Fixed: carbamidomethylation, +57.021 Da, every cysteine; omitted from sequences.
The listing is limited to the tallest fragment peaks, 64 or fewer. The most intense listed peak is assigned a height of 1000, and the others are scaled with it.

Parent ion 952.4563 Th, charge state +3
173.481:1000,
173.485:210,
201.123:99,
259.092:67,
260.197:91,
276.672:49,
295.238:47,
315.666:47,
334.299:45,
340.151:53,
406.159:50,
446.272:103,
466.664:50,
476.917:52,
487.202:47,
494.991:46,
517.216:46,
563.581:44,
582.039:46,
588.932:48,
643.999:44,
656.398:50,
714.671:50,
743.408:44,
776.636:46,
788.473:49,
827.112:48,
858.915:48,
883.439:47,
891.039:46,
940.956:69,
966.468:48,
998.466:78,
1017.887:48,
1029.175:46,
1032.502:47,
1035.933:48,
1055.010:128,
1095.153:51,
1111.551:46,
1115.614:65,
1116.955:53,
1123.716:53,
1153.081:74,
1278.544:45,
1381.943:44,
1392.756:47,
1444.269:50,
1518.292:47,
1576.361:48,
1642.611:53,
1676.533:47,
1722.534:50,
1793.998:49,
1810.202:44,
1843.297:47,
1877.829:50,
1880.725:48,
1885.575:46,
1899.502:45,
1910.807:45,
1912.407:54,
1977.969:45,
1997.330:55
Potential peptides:
  EVEEFLLDDEAM[Oxidation]KGLM[Oxidation]ESTPLADIK (confidence 0.90)
PTMs: oxidation on M12 and oxidation on M16 | Chemical formula: C123H199N27O46S2 | Calculated mass: 2854.3504 Da | Precursor error: -1.2 ppm | Matched intensity: 17% | Cleavages seen: 8 of 24 | Protein: DJ-1/PfpI domain-containing protein (CHLRE_01g004900v5, A0A2K3E4Y8) | Location: 66-90 | Measured neutral mass: 2854.347 Da | Residues the ladder does not order: E1-E4, E10-T19, P20-D23, I24-K25
Peak assignments: {"y19++": 1055.010, "a2": 201.123, "y2": 260.197, "y18++": 998.466, "y17++": 940.956, "b3-H2O": 340.151, "y6": 656.398, "y18-CH4SO++": 966.468, "y16++": 883.439, "b4": 487.202, "y20++": 1111.551}

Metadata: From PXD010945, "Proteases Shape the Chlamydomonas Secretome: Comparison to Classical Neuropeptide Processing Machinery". The analysed material came from Chlamydomonas reinhardtii. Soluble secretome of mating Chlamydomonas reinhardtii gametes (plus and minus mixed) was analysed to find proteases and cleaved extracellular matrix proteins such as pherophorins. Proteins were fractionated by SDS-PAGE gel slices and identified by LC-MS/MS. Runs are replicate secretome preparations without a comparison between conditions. Recorded for this sample: material: soluble secretome of mating gametes; extract: SDS-PAGE gel slice, tryptic digest. Digestion protease: trypsin. Fragmentation: HCD; instrument: Orbitrap Fusion.